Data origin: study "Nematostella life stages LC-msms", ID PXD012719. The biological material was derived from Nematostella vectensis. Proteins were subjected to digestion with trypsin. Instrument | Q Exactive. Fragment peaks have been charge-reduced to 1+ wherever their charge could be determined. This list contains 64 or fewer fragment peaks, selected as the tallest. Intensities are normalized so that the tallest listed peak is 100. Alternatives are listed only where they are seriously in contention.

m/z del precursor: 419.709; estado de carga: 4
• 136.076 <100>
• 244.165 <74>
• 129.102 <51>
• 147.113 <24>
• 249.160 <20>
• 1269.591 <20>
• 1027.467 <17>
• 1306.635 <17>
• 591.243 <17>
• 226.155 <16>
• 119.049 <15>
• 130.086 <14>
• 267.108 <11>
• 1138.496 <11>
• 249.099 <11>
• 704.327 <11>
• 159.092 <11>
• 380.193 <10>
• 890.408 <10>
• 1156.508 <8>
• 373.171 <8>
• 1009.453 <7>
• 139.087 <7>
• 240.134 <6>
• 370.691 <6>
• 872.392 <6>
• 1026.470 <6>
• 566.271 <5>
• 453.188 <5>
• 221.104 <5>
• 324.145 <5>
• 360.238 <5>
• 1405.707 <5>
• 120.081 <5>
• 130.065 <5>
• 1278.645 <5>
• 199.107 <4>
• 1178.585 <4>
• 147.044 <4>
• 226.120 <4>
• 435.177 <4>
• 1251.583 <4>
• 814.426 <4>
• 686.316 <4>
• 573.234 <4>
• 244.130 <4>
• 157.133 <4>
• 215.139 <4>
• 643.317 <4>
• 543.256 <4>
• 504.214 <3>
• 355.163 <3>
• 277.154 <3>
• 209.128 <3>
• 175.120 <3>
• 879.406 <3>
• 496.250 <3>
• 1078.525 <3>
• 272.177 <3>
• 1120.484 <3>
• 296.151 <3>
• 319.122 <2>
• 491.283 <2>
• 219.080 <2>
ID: YLEHWLSMEKDPK
Confidence in the match: fairly confident
Molecular formula: C77H114N18O22S | Calculated monoisotopic mass: 1674.8076 Da | Bond coverage: 4 of 12 | Source protein: phosphoenolpyruvate carboxykinase (GTP) (NEMVEDRAFT_v1g166171, A7S417) | Protein positions: 493-505 | Neutral mass: 1674.807 Da | Residues the ladder does not order: Y1-L2, E3-H4, W5-D11
What each peak is: 129.102: y_1-H2O; 130.086: y_1-NH3; 136.076: imm Y; 147.113: y_1; 159.092: imm W; 226.155: y_2-H2O; 244.165: y_2; 249.160: a_2; 277.154: b_2; 355.163: int(EKD-H2O); 373.171: int(EKD); 380.193: int(LEH); 435.177: int(EHW-H2O); 453.188: int(EHW); 504.214: int(MEKD); 543.256: b_4; 566.271: int(LEHW)